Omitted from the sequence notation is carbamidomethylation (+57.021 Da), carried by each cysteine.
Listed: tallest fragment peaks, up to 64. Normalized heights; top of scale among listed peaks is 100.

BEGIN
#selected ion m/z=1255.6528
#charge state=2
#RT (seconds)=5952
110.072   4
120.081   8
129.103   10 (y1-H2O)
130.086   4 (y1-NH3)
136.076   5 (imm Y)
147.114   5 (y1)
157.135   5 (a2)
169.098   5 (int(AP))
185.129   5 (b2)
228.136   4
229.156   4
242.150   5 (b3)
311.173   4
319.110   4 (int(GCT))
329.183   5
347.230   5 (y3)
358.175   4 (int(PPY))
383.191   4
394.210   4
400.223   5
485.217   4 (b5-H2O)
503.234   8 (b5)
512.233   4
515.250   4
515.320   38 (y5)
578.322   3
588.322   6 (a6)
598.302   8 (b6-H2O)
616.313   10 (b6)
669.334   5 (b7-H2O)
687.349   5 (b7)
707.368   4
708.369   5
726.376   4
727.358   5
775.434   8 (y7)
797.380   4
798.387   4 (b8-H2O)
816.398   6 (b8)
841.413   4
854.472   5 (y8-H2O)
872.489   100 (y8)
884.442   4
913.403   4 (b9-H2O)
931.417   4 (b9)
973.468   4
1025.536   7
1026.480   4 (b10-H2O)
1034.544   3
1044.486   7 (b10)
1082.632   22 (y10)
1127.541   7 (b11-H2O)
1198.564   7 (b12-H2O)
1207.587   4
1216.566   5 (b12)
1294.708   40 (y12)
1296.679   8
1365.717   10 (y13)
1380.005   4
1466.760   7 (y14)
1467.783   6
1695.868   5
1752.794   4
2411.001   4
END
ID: ALGCTLAEDLTAPDPLPPYPASIK
Confidence in the match: secure
Elemental formula: C113H180N26O36S
Calculated monoisotopic mass: 2509.2774 Da
Matched intensity: 74%
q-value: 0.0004
Measured neutral mass: 2509.291 Da
Stretches of unproven order: A1-L2, C4-T5, P13-D14, P15-L16, P18-Y19, P20-A21, S22-I23

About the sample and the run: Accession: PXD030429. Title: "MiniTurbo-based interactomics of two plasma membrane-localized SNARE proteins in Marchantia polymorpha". organism=Marchantia polymorpha. Peptides were generated by digestion with trypsin. The mass spectrometer used was Q Exactive, with HCD as the fragmentation method.